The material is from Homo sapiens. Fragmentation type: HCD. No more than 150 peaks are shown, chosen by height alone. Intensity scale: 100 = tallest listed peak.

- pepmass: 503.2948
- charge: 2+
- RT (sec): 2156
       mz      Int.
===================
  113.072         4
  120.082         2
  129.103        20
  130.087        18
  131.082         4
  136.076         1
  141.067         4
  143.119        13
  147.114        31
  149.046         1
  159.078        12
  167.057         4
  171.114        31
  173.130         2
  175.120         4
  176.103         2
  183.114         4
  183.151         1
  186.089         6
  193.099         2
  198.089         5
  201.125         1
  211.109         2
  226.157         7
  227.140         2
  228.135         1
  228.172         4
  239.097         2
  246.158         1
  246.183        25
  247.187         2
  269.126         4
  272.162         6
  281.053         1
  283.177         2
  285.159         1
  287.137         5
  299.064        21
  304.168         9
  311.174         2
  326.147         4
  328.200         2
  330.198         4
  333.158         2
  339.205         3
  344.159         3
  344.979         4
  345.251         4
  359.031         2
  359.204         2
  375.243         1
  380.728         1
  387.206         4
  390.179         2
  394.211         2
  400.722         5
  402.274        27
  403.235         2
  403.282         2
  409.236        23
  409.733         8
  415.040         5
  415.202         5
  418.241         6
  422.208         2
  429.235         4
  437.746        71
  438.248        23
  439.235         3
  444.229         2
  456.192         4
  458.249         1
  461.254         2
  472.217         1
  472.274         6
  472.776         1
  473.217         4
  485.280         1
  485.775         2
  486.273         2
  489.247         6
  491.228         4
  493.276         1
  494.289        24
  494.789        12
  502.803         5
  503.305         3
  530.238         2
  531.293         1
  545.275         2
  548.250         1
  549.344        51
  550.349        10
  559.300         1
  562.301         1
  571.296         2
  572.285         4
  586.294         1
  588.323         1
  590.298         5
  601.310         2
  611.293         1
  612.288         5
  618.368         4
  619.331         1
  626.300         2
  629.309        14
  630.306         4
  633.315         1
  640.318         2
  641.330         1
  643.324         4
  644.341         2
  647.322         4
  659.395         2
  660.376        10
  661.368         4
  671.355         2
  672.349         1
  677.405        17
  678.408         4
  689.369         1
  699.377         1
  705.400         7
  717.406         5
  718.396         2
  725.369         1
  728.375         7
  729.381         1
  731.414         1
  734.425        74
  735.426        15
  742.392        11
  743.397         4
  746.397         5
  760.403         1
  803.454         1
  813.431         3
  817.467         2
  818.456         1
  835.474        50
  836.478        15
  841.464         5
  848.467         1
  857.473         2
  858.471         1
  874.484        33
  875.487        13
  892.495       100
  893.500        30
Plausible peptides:
1. LGTGQFGVVK - 0.99
Calculated mass: 1004.5655 Da
Mass error: +9.5 ppm
Cleavages seen: 9 of 9
Taxon: Homo sapiens
Fragment assignments: imm(F) (120.08), y1-H2O (129.10), y1-NH3 (130.09), internal GT-CO (131.08), internal GT-H2O (141.07), a2 (143.12), y1 (147.11), internal GT (159.08), b2 (171.11), internal GQ (186.09), y2-H2O (228.17), y2 (246.18), y2+i (247.19), internal TGQ-H2O (269.13), b3 (272.16), internal TGQ (287.14), internal FGV (304.17), b4-H2O (311.17), internal GQF (333.16), y6^2 (339.21), internal GTGQ (344.16), y3 (345.25), y7-NH3^2 (359.20), internal GQFG (390.18), y4 (402.27), internal FGVV (403.24), y8-H2O^2 (409.24), y8^2 (418.24), y9-H2O^2 (437.75), y9-H2O^2+i (438.25), b5-H2O (439.24), parent-H2O^2 (494.29), parent-H2O^2+i (494.79), y5 (549.34), y5+i (550.35), b7-H2O (643.32), y6-NH3 (660.38), y6 (677.41), y6+i (678.41), y7 (734.43), y7+i (735.43), b8-H2O (742.39), b8-H2O+i (743.40), b8 (760.40), y8-H2O (817.47), y8 (835.47), y8+i (836.48), b9-H2O (841.46), y9-H2O (874.48), y9-H2O+i (875.49), y9 (892.50), y9+i (893.50)